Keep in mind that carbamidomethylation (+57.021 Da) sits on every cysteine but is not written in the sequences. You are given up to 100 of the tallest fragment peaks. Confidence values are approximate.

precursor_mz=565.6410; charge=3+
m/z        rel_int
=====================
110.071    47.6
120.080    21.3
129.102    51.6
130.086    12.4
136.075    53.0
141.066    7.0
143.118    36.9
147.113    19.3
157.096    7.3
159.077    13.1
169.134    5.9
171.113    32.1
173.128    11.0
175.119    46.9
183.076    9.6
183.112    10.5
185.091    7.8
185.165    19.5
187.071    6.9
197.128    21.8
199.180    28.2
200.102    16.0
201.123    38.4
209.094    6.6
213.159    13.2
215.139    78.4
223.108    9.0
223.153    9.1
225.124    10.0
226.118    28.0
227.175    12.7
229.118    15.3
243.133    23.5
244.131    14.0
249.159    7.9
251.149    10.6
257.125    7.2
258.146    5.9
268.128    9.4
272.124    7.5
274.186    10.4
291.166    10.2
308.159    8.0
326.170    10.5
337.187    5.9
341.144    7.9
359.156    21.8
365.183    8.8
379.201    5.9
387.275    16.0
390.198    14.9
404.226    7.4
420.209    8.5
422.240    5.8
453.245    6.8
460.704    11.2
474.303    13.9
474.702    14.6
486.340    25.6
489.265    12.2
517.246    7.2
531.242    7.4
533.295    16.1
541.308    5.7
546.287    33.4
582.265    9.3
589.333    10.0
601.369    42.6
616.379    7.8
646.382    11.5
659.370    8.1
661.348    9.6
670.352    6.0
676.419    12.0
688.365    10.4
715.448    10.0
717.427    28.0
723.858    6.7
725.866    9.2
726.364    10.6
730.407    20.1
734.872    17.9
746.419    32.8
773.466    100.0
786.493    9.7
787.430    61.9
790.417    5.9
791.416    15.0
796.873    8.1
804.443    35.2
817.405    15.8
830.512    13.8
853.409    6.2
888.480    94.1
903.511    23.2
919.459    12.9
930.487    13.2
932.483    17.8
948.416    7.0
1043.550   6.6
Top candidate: ILEEENHIKDVLSR (99%)
PTMs: none | Theoretical neutral mass: 1693.8999 Da | Precursor error: +0.7 ppm | Cleavages seen: 9 of 13
Marked peaks: {"110.071": "immonium H", "175.119": "y1", "199.180": "a2", "227.175": "b2", "474.303": "y4", "541.308": "y9++", "589.333": "y5", "661.348": "y11-H2O++", "670.352": "y11++", "717.427": "y6", "725.866": "y12-H2O++", "726.364": "y12-NH3++", "734.872": "y12++", "791.416": "y13++", "830.512": "y7"}

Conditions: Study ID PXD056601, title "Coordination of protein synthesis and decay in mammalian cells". Derived from Mus musculus. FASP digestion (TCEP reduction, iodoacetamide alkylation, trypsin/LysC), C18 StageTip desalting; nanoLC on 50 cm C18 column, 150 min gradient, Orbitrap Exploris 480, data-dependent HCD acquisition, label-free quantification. The proteins had been digested by trypsin. The mass spectrometer used was Orbitrap Exploris 480, with HCD as the fragmentation method.